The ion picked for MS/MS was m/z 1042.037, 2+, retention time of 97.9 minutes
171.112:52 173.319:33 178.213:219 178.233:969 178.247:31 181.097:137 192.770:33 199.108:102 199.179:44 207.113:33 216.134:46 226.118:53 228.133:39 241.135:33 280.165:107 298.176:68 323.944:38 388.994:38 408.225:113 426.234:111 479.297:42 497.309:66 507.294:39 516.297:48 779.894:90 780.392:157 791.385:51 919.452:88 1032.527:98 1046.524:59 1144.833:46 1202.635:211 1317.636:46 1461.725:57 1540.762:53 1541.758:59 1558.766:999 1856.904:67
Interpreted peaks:
* 171.112 = int(GL)
* 181.097 = int(PT-H2O)
* 199.108 = int(PT)
* 228.133 = b3
* 280.165 = int(VPT-H2O)
* 298.176 = int(VPT)
* 408.225 = b5-H2O
* 426.234 = b5
* 507.294 = b6-H2O
* 779.894 = y15(2+)
* 780.392 = y15(2+) isotope
* 791.385 = y7
* 919.452 = y8
* 1032.527 = y9
* 1202.635 = y11
* 1461.725 = y14
* 1540.762 = y15-H2O
* 1541.758 = y15-NH3
* 1558.766 = y15
Best hit: AGVPTVPGSDGLLQSTEEAVR
How sure: strong, 90%
PTMs: none | Elemental formula: C88H147N25O33 | Theoretical neutral mass: 2082.0593 Da | Bonds covered: 8 of 20 | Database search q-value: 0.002 | Order not fixed by the main ion series: A1-V3, P4-T5, G8-D10, G11-L12, S15-R21

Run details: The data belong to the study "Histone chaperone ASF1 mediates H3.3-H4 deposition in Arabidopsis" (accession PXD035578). The sample was obtained from Arabidopsis thaliana. Sample conditions: strain: Col-0; method: IP-MS, 140 min gradient, Orbitrap. Cleavage enzyme: trypsin. Fragmentation technique: HCD.